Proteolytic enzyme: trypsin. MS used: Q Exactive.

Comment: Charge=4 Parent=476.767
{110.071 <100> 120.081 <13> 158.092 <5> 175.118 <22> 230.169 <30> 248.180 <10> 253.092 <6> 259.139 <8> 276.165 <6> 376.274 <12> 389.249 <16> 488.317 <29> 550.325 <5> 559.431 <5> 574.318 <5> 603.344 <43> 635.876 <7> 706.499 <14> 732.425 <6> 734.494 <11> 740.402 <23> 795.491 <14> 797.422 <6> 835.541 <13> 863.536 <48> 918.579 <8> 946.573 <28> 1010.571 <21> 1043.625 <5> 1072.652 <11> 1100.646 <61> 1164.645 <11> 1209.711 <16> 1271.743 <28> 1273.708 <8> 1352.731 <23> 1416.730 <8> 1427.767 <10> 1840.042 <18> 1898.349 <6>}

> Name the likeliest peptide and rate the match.
(tmt)-K(tmt)FEM(ox)PGHDVLTR
How sure: 99%

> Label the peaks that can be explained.
imm(H) at 110.071, b6-CH4SO at 1100.646, b3 at 863.536, y5 at 603.344, intact tag at 230.169, y4 at 488.317, b4-CH4SO at 946.573, b8-CH4SO at 1352.731, y6 at 740.402, y1 at 175.118, b4 at 1010.571, y3 at 389.249, a2 at 706.499, imm(F) at 120.081, a3 at 835.541, b2 at 734.494, b6 at 1164.645, b8 at 1416.730, y2-NH3 at 259.139, y7 at 797.422, internal-HD at 253.092, y2 at 276.165, y1-NH3 at 158.092, b5-CH4SO at 1043.625, b6-NH3++ at 574.318, a1 at 559.431

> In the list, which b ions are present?
b2, b3, b4, b6 and b8.